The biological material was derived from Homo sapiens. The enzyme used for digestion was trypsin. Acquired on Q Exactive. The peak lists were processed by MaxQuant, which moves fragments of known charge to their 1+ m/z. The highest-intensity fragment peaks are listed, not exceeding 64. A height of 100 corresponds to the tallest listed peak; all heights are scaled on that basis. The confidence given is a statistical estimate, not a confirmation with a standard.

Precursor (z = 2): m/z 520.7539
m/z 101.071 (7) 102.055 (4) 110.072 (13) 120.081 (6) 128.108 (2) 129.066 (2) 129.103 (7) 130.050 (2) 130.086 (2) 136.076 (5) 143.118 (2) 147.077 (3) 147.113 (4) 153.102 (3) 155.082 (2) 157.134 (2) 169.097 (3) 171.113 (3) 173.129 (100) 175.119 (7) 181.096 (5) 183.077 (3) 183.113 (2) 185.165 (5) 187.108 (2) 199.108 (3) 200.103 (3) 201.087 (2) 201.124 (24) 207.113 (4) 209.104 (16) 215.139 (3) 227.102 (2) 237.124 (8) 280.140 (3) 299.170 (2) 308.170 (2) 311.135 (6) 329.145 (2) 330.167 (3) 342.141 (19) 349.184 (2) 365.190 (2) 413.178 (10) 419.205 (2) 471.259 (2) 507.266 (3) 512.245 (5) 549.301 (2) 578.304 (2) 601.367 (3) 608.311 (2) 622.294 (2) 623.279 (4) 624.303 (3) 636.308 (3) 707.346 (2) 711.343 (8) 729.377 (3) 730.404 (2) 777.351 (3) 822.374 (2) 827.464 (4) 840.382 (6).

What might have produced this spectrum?
SLEAQVAHAD, near certain, 99%

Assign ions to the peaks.
m/z 101.07: imm Q
m/z 102.06: imm E
m/z 110.07: imm H
m/z 143.12: int. VA-CO
m/z 171.11: int. VA
m/z 173.13: a2
m/z 183.08: int. EA-H2O
m/z 183.11: b2-H2O
m/z 200.10: int. AQ
m/z 201.09: int. EA
m/z 201.12: b2
m/z 209.10: int. AH
m/z 280.14: int. AHA
m/z 299.17: int. AQV
m/z 308.17: int. VAH
m/z 311.14: int. EAQ-H2O
m/z 329.15: int. EAQ
m/z 330.17: b3
m/z 342.14: y3
m/z 413.18: y4
m/z 512.25: y5
m/z 622.29: y6-H2O
m/z 623.28: y6-NH3
m/z 711.34: y7
m/z 822.37: y8-H2O
m/z 840.38: y8

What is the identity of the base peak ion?
The peak at m/z 173.129 is assigned to a2, which represents the first 2 residues (SL), charge 1+, minus CO.

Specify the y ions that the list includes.
y3, y4, y5, y7 and y8.

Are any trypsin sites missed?
No missed sites.